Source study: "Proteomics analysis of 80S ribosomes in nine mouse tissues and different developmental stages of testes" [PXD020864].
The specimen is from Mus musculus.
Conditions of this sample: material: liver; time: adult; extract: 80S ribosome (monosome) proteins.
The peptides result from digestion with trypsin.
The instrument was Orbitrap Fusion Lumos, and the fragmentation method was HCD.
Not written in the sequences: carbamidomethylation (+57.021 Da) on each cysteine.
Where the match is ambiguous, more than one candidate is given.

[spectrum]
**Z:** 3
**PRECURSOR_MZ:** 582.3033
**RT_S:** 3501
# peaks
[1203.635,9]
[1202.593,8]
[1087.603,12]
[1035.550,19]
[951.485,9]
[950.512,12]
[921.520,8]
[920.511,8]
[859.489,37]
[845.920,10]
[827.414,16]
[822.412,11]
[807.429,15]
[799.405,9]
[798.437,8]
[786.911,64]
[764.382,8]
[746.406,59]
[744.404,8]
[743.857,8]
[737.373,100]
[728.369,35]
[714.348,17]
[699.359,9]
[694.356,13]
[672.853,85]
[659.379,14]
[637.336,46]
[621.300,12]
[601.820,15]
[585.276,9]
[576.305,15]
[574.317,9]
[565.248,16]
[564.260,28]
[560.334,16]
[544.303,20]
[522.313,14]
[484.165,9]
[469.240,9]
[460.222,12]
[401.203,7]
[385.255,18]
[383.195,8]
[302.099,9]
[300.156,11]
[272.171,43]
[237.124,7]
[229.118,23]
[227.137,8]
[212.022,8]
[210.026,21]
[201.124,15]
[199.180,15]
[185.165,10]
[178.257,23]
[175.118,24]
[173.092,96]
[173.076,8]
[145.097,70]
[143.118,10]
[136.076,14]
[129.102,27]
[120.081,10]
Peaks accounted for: 175.118 y1, 272.171 y2, 385.255 y3, 522.313 y4, 659.379 y5, 746.406 y6, 859.489 y7, 1087.603 y9, 544.303 y9++, 601.820 y10++, 637.336 y11++, 672.853 y12++, 786.911 y14++, 173.092 b2, 401.203 b4, 737.373 b14++, 383.195 b4-H2O, 728.369 b14-H2O++, 145.097 a2, 576.305 parent-H2O+++, 201.124 internal IS, 229.118 internal VE, 300.156 internal AVE, 302.099 internal ADD
Peptide call: TAVEAADDIISHHLPR (0.99)
Mods: none; Elemental formula: C75H121N23O25; Calculated mass: 1743.8904 Da; Mass error: -1.3 ppm; Explained intensity: 63%; Cleavages seen: 12 of 15; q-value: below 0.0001; Source protein: Probable imidazolonepropionase (Amdhd1, Q9DBA8); Taxon: Mus musculus; Neutral mass: 1743.888 Da; Residues the ladder does not order: T1-A2, V3-E4, D8-I9